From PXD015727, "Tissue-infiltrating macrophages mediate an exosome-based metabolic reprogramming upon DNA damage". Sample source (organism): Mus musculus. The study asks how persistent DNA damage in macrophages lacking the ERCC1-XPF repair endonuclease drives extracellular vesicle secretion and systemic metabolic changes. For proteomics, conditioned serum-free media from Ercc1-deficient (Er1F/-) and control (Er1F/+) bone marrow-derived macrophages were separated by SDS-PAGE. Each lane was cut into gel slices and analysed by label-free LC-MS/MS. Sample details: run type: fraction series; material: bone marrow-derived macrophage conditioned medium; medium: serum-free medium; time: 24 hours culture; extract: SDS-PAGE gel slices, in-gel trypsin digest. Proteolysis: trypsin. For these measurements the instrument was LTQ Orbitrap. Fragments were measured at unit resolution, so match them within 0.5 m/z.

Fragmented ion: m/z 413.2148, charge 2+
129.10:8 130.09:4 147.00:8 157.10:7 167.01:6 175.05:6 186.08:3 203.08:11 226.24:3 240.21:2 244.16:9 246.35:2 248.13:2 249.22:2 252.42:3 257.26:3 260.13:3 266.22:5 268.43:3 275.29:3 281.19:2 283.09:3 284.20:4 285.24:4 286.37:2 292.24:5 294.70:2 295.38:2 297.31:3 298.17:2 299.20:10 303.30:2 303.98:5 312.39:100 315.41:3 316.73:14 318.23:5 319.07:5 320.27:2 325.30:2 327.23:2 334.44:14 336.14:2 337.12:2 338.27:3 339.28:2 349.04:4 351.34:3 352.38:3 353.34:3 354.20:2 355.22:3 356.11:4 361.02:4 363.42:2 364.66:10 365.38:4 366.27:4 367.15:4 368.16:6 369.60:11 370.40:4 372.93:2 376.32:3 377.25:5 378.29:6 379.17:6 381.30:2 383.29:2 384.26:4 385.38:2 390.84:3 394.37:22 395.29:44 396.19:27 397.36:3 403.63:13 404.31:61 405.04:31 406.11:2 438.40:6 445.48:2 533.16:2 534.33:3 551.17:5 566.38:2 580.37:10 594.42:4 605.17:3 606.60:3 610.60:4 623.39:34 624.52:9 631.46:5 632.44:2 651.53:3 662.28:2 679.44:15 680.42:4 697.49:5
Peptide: SDGQYKK
Confidence: almost certain, 98%
Runners-up: -
Modifications: none; Formula: C35H56N10O13; Mass error: +14.8 ppm; Matched intensity: 40%; Cleavages seen: 6 of 6; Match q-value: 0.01; From protein: GDP-L-fucose synthase (Gfus, P23591); Taxon: Mus musculus; Measured neutral mass: 824.415 Da; Stretches of unproven order: none
Ions assigned: 203.08 is b2, 260.13 is b3, 275.29 is y2, 312.39 is y5++, 369.60 is y6++, 404.31 is precursor-H2O++, 405.04 is precursor-NH3++, 438.40 is y3, 551.17 is b5, 566.38 is y4, 623.39 is y5, 624.52 is y5 isotope, 679.44 is b6, 680.42 is b6 isotope